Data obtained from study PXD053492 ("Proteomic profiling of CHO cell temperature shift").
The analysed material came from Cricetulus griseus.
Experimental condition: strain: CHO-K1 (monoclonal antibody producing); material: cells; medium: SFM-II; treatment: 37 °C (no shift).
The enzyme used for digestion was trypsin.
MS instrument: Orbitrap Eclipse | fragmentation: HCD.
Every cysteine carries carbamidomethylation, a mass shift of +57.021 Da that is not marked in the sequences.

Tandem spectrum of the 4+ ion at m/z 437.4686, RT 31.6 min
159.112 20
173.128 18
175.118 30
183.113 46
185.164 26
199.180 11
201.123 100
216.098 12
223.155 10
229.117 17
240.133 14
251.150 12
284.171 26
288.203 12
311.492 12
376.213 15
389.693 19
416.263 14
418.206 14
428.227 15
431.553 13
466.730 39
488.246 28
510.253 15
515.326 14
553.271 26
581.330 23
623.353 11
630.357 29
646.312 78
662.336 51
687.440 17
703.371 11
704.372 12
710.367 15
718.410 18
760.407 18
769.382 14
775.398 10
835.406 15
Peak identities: 201.123 (a2), 229.117 (b2), 284.171 (y2), 311.492 (y9^3), 389.693 (y7^2), 418.206 (y8^2), 466.730 (y9^2), 510.253 (y10^2), 553.271 (y5), 581.330 (b5-H2O), 710.367 (b6-H2O), 835.406 (y8)
Call: EVEKLESPGPQGPDHK
Estimated confidence: 0.90
Bond coverage: 7 of 15
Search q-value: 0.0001
Taxon: Cricetulus griseus
Neutral mass: 1745.845 Da